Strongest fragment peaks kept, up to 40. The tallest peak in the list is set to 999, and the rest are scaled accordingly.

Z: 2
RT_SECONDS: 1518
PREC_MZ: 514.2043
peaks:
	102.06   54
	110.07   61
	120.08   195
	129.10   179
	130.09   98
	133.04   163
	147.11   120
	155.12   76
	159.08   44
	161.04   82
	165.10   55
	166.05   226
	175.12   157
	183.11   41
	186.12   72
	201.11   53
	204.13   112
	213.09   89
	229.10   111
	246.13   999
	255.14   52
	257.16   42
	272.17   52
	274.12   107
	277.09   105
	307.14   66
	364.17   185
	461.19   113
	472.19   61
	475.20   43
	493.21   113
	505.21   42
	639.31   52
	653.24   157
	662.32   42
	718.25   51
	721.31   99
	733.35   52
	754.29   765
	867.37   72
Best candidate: C(+57.02)ITC(+57.02)EGC(+57.02)K 99%
Molecular formula: C38H66N12O15S3
Calculated mass: 1026.3933 Da
Error: +0.8 ppm
Matched intensity: 59%
Cleavages seen: 7 of 7
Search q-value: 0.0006
Observed mass: 1026.394 Da
Stretches of unproven order: none
Fragment assignments: 246.13 (a2), 754.29 (y6), 364.17 (y3), 129.10 (y1-H2O), 133.04 (a1), 653.24 (y5), 147.11 (y1), 493.21 (y4), 274.12 (b2), 130.09 (y1-NH3), 867.37 (y7), 307.14 (y2), 102.06 (Imm-E), 475.20 (y4-H2O)

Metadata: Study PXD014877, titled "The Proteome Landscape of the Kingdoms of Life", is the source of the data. Sample conditions: organism: Gallus gallus; fraction: high-pH fraction 7. Digestion: trypsin. Acquired on Q Exactive with HCD.